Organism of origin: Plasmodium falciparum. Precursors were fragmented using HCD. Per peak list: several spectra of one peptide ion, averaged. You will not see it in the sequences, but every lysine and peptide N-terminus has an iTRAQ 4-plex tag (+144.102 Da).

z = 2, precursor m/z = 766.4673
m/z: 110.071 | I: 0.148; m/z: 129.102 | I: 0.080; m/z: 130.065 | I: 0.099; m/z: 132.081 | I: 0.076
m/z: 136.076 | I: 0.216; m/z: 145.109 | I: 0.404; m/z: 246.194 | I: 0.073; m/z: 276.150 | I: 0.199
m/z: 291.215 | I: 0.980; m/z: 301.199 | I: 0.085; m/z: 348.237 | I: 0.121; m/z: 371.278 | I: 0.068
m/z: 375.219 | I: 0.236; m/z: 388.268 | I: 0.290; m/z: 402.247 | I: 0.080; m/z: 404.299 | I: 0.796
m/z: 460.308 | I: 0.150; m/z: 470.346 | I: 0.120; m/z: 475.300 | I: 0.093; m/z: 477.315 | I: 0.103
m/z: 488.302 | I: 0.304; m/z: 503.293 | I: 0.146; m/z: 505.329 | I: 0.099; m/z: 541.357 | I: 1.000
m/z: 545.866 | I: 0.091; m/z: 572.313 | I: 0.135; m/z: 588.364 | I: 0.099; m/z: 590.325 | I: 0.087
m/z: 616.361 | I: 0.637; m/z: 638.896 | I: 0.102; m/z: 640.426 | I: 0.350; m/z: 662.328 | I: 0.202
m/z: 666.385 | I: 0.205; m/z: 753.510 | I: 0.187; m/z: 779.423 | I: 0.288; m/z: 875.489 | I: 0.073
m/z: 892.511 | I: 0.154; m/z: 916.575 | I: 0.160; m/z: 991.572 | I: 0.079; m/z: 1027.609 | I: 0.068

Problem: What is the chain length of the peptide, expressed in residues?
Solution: The peptide is 10 residues long.

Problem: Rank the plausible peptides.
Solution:
1) MVLQYLVHLK (99%)

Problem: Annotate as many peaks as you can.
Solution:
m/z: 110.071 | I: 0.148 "imm(H)"; m/z: 129.102 | I: 0.080 "?"; m/z: 130.065 | I: 0.099 "?"; m/z: 132.081 | I: 0.076 "?"
m/z: 136.076 | I: 0.216 "imm(Y)"; m/z: 145.109 | I: 0.404 "intact tag"; m/z: 246.194 | I: 0.073 "?"; m/z: 276.150 | I: 0.199 "b1"
m/z: 291.215 | I: 0.980 "y1"; m/z: 301.199 | I: 0.085 "?"; m/z: 348.237 | I: 0.121 "?"; m/z: 371.278 | I: 0.068 "?"
m/z: 375.219 | I: 0.236 "b2"; m/z: 388.268 | I: 0.290 "?"; m/z: 402.247 | I: 0.080 "?"; m/z: 404.299 | I: 0.796 "y2"
m/z: 460.308 | I: 0.150 "a3"; m/z: 470.346 | I: 0.120 "?"; m/z: 475.300 | I: 0.093 "?"; m/z: 477.315 | I: 0.103 "?"
m/z: 488.302 | I: 0.304 "b3"; m/z: 503.293 | I: 0.146 "?"; m/z: 505.329 | I: 0.099 "?"; m/z: 541.357 | I: 1.000 "y3"
m/z: 545.866 | I: 0.091 "?"; m/z: 572.313 | I: 0.135 "?"; m/z: 588.364 | I: 0.099 "a4"; m/z: 590.325 | I: 0.087 "?"
m/z: 616.361 | I: 0.637 "b4"; m/z: 638.896 | I: 0.102 "?"; m/z: 640.426 | I: 0.350 "y4"; m/z: 662.328 | I: 0.202 "?"
m/z: 666.385 | I: 0.205 "?"; m/z: 753.510 | I: 0.187 "y5"; m/z: 779.423 | I: 0.288 "b5"; m/z: 875.489 | I: 0.073 "b6-NH3"
m/z: 892.511 | I: 0.154 "b6"; m/z: 916.575 | I: 0.160 "y6"; m/z: 991.572 | I: 0.079 "b7"; m/z: 1027.609 | I: 0.068 "y7-NH3"

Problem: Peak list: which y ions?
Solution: y1, y2, y3, y4, y5 and y6.